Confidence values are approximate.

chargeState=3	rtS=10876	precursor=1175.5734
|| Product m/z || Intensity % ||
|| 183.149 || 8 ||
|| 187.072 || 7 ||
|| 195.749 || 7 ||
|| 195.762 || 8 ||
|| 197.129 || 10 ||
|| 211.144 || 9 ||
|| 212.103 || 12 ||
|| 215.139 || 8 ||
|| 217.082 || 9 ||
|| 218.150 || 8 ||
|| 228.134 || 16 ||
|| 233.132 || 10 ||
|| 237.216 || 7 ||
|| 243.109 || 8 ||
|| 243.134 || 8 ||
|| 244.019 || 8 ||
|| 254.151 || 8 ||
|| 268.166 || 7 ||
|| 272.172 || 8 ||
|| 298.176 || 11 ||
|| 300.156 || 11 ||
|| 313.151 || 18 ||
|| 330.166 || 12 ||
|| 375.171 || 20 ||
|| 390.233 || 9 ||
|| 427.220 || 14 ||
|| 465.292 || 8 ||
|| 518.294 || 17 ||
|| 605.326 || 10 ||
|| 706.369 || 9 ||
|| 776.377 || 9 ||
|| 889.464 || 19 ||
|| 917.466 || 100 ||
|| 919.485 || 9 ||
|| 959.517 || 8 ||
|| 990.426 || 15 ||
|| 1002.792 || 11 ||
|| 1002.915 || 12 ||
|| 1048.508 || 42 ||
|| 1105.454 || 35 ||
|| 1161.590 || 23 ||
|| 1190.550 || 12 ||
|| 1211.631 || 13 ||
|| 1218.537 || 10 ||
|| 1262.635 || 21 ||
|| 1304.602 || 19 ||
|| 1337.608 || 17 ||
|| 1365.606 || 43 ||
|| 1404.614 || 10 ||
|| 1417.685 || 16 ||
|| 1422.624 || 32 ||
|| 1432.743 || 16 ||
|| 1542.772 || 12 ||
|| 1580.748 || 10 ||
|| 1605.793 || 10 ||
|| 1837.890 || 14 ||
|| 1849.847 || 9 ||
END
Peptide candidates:
1) INM(+15.99)LEAVSELDETLLEKYLNGEDITEEEIR: 90%
Calculated mass: 3523.7127 Da
Explained intensity: 16%
Protein's organism: Chlorobaculum tepidum
Observed mass: 3523.698 Da
Residues the ladder does not order: I1-N2, L4-L15, E16-K17, G21-D23, T25-R30
Ion assignments: 228.134: b(2), 375.171: b(3), 776.377: y(6), 889.464: y(7), 1190.550: y(10), 1304.602: y(11), 1417.685: y(12), 1580.748: y(13), 1837.890: y(15)

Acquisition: The biological source of the sample is Chlorobaculum tepidum TLS. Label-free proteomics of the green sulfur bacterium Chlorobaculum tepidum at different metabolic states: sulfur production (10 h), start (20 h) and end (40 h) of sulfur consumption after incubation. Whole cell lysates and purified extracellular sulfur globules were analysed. Experimental condition: material: whole cell lysate; time: 40 hours post incubation. The protein sample was treated with trypsin for digestion. Acquired with HCD fragmentation.